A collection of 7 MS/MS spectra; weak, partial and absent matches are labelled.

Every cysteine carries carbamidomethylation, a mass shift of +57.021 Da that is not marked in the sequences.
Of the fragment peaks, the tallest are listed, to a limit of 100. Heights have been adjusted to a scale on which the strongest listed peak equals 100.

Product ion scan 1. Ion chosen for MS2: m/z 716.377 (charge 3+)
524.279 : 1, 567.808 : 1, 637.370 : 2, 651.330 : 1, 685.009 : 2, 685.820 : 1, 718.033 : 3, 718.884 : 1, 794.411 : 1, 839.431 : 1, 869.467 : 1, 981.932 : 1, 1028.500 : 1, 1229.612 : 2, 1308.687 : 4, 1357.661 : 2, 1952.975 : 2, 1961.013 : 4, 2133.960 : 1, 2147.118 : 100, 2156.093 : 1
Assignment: SVHSLISDFKDPPTAK[hydroxyisobutyryl]YR, outside chance
Ion assignments:
b(5)	524.279
b(6)	637.370
b(8)	839.431
b(11)	1229.612
y(10)	1308.687
y(16)	1961.013
p	2147.118

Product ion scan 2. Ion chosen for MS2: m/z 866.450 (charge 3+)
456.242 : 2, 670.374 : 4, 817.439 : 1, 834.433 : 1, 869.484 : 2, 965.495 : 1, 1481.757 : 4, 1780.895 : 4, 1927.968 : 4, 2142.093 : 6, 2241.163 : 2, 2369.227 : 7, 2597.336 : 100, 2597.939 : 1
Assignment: VEQVK[hydroxyisobutyryl]FDALTM[Oxidation]HVQPQVAAQQK, uncertain
Ion assignments:
b(4)	456.242
b(5)	670.374
b(6)	817.439
y(8)	869.484
y(13)	1481.757
y(16)	1780.895
y(17)	1927.968
y(18)	2142.093
y(19)	2241.163
y(20)	2369.227
p	2597.336

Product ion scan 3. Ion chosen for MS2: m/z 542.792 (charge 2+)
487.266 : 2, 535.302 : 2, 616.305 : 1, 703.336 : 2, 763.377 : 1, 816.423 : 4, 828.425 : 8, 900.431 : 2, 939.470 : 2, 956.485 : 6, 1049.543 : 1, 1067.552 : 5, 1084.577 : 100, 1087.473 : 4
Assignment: KQFEK[hydroxyisobutyryl]YR, outside chance
Ion assignments:
y(5)	828.425
y(6)-NH3	939.470
y(6)	956.485
p	1084.577

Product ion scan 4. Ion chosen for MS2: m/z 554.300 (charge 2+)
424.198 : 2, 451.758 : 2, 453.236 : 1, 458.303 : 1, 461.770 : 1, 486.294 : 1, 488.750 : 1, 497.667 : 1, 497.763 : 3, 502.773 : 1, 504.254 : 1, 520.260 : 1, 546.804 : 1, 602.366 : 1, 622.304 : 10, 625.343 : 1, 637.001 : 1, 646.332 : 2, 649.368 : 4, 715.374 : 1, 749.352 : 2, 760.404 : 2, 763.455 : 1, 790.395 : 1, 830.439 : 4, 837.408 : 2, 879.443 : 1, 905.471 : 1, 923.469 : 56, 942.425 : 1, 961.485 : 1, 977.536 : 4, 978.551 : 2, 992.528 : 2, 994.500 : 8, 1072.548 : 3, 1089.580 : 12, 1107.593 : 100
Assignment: LASK[hydroxyisobutyryl]CLAMK, favoured
Ion assignments:
y(7)-H2O 2+	453.236
b(4)	486.294
y(8)-H2O 2+	488.750
y(8) 2+	497.763
y(5)	622.304
b(5)	646.332
b(7)	830.439
y(7)-H2O	905.471
y(7)	923.469
b(8)	961.485
y(8)	994.500
p	1107.593

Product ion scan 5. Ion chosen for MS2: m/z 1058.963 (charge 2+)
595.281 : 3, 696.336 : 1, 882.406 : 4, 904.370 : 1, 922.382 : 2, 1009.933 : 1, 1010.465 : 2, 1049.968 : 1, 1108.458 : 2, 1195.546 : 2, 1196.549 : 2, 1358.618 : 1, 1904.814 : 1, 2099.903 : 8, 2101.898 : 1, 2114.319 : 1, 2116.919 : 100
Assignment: VNDVEDSYGQQWTYEQR, probable
Backbone bonds with an ion: 6 of 16; Taxon: Mus musculus; Cleavage: one end was not made by the enzyme
Ion assignments:
y(4)	595.281
y(5)	696.336
y(6)	882.406
b(8)-H2O	904.370
b(8)	922.382
y(7)	1010.465
p-H2O 2+	1049.968
y(9)	1195.546
y(9) M+1	1196.549
y(10)	1358.618
p	2116.919

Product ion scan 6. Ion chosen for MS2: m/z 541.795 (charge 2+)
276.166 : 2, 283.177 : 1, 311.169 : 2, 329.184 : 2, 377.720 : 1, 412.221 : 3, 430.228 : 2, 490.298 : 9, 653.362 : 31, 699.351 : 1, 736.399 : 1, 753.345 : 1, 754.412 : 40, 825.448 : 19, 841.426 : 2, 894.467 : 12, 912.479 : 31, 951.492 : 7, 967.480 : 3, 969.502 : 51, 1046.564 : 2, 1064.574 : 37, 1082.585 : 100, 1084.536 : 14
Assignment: IGSATYK[hydroxyisobutyryl]TR, probable
Backbone bonds with an ion: 7 of 8; Taxon: Mus musculus; Cleavage: one end was not made by the enzyme
Ion assignments:
y(2)	276.166
b(4)-H2O	311.169
b(4)	329.184
b(5)-H2O	412.221
b(5)	430.228
y(3)	490.298
y(4)	653.362
y(5)-H2O	736.399
y(5)	754.412
y(6)	825.448
y(7)-H2O	894.467
y(7)	912.479
y(8)-H2O	951.492
y(8)	969.502
p	1082.585

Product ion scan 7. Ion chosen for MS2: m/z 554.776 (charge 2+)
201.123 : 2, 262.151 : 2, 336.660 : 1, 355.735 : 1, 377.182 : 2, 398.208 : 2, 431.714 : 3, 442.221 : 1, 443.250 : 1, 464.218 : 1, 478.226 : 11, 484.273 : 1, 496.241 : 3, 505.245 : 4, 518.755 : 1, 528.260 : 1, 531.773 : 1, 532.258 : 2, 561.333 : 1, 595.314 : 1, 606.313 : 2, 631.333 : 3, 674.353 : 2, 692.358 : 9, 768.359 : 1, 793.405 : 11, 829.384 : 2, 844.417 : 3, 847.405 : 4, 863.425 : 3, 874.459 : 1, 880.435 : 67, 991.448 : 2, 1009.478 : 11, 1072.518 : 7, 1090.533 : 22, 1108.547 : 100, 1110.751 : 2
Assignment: VESTK[hydroxyisobutyryl]TDSR, probable
Backbone bonds with an ion: 7 of 8; Taxon: Mus musculus
Ion assignments:
a(2)	201.123
y(2)	262.151
y(3)	377.182
y(7)-H2O 2+	431.714
y(4)	478.226
y(8)-H2O 2+	496.241
y(8) 2+	505.245
int ESTK[hydroxyisobutyryl]	532.258
b(5)	631.333
y(5)-H2O	674.353
y(5)	692.358
y(6)	793.405
b(7)	847.405
y(7)	880.435
y(8)	1009.478
p	1108.547

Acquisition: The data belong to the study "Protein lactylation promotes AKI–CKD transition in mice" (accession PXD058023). This one is from Mus musculus. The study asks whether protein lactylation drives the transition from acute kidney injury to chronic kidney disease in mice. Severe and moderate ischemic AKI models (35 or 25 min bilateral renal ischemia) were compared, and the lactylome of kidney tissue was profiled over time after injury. The protease used was trypsin. Data acquired on timsTOF Pro. The peak lists were processed by MaxQuant, which moves fragments of known charge to their 1+ m/z.